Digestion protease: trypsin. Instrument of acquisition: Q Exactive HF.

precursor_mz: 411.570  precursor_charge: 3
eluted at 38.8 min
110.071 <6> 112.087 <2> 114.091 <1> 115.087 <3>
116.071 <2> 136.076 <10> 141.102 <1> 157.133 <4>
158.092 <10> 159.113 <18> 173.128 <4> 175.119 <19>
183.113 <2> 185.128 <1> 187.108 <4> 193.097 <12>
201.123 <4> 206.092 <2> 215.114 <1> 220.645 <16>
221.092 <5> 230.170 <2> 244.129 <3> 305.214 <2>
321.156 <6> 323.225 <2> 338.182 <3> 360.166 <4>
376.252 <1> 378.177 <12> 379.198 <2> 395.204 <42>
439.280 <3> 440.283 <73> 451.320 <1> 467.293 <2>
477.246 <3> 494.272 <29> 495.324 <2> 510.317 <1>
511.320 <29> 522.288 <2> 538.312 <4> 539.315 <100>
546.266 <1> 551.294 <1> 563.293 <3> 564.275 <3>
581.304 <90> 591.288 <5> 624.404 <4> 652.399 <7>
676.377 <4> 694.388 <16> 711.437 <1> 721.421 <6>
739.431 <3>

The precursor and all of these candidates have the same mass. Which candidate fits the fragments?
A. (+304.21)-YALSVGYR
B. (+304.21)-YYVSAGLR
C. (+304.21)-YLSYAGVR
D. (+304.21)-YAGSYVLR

Option A, (+304.21)-YALSVGYR.

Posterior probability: 99%
Assignments:
* 175.119 = y1
* 338.182 = y2
* 395.204 = y3
* 494.272 = y4
* 581.304 = y5
* 694.388 = y6
* 539.315 = b2
* 652.399 = b3
* 739.431 = b4
* 158.092 = y1-NH3
* 321.156 = y2-NH3
* 378.177 = y3-NH3
* 477.246 = y4-NH3
* 563.293 = y5-H2O
* 564.275 = y5-NH3
* 676.377 = y6-H2O
* 721.421 = b4-H2O
* 440.283 = a1
* 511.320 = a2
* 624.404 = a3
* 711.437 = a4
* 157.133 = internal AL-CO
* 159.113 = internal SV-CO
* 173.128 = internal LS-CO
* 183.113 = internal LS-H2O
* 185.128 = internal AL
* 187.108 = internal SV
* 193.097 = internal GY-CO
* 201.123 = internal LS
* 221.092 = internal GY
* 244.129 = internal SVG
* 112.087 = immonium R-NH3
* 136.076 = immonium Y
* 305.214 = cleaved tag